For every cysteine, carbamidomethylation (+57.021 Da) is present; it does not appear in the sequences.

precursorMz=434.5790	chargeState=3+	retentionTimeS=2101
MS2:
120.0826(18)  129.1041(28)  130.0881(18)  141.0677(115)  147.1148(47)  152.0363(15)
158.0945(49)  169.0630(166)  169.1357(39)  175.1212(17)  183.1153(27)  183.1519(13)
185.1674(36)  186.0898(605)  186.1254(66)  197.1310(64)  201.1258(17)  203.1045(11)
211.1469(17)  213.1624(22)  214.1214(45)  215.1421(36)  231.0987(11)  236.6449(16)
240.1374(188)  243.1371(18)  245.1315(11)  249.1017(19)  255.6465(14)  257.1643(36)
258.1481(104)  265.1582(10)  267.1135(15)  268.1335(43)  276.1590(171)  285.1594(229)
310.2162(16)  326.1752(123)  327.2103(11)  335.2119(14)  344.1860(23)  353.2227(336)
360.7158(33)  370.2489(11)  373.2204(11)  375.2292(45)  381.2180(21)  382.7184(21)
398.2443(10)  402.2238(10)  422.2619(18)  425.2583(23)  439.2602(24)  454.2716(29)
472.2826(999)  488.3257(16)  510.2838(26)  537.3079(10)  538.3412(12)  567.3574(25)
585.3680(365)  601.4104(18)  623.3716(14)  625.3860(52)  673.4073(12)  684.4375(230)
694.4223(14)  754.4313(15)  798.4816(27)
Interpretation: EVTEAVEQLRK (confidence 55%); alternatively LEIM[Oxidation]DIVVPEK (confidence 5%)
Another sequence also explains some of the peaks.
What each peak is, assuming the first:
| m/z | ion |
|---|---|
| 147.1148 | y1+ |
| 673.4073 | y5+ |
| 422.2619 | y7++ |
| 537.3079 | y9++ |
| 130.0881 | y1-NH3+ |
| 201.1258 | a2+ |

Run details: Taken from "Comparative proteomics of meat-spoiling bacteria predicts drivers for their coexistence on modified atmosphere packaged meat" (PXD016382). Sample details: material: bacterial cells; medium: meat simulation medium; time: exponential growth phase. Protease used: trypsin. Measured on Q Exactive HF-X (HCD).